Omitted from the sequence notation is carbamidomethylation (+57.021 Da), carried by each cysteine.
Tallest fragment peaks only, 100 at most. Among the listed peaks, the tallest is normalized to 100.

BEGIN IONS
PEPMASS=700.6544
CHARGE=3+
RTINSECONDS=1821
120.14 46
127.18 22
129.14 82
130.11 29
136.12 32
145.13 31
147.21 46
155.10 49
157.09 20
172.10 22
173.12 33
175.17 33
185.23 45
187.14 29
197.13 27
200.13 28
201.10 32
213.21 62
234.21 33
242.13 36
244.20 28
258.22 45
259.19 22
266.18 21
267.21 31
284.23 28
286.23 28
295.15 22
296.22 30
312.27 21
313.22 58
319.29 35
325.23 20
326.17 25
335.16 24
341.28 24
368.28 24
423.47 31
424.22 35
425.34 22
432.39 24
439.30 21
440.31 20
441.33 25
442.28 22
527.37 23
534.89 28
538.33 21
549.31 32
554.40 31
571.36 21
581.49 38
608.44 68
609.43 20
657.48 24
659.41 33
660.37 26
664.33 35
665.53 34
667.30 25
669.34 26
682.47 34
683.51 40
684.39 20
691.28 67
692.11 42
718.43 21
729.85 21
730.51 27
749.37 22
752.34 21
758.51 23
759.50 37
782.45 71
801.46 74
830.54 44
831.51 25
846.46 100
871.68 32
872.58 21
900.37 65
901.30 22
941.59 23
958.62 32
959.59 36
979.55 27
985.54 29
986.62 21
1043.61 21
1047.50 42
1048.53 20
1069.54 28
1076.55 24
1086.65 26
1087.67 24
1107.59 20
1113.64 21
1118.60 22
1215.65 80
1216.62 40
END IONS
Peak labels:
Imm-F 120.14
y1-18 129.14
a2 145.13
y1 147.21
b2-18 155.10
b2 173.12
y2 234.21
b3-18 284.23
b4-18 341.28
b11^2+ 527.37
y5 549.31
y16^3+ 581.49
y11^2+ 608.44
y6 664.33
y13^2+ 729.85
y7 801.46
y16^2+ 871.68
y8 or y17^2+ 900.37
y9 1047.50
y9 M+1 1048.53
y10 1118.60
y11 1215.65
y11 M+1 1216.62
Interpretation: ATEGPSVENPAFVHDEGESK, very high, 99%
Modified residues: none
Monoisotopic mass: 2098.9443 Da
Share of listed intensity explained: 29%
Backbone bonds with an ion: 11 of 19
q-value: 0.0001
Measured neutral mass: 2098.941 Da
Order taken from the database: A1-T2, E3-G4, P5-V7, E8-N9, F12-V13, E16-E18

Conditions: Sample from Exaiptasia diaphana. Conditions of this sample: material: host tissue fraction (symbionts removed). The proteins were cleaved with trypsin. The instrument was Orbitrap Fusion Lumos, and the fragmentation method was HCD. Fragments were measured at unit resolution, so match them within 0.5 m/z.